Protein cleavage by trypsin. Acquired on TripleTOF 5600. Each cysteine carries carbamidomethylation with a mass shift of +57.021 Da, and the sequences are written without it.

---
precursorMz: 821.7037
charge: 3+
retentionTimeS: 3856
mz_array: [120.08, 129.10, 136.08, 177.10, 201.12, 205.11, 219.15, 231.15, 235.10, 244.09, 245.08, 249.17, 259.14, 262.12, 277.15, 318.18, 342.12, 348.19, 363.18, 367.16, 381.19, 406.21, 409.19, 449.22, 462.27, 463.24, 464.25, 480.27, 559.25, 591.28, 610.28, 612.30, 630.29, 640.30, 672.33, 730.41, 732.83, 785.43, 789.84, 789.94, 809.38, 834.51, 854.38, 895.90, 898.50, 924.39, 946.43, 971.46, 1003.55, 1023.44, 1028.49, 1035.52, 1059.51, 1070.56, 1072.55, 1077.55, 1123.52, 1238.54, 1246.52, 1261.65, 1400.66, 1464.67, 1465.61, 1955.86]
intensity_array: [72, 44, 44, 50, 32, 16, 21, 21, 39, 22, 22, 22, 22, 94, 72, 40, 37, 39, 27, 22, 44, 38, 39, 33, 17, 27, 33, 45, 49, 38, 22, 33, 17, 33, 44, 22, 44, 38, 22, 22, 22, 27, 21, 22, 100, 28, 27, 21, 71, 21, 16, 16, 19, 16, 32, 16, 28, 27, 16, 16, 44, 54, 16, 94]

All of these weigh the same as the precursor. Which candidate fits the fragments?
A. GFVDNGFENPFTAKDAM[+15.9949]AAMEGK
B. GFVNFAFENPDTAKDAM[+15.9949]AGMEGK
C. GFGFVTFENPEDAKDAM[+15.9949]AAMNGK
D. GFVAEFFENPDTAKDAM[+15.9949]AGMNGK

Answer: C

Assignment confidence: 0.90
Also possible: GFGFVTFENPEDAKDAMAAM[+15.9949]NGK (0.05)
Peak assignments for the leading candidate: 120.08 immonium F, 262.12 b3, 318.18 y3, 348.19 int. FVT, 381.19 a4, 409.19 b4, 449.22 y4, 591.28 y6, 732.83 y14^2+, 789.84 y15^2+, 809.38 y8, 854.38 y16^2+, 924.39 y9, 1123.52 y11, 1238.54 y12, 1400.66 y14-CH4SO, 1464.67 y14, 1955.86 y18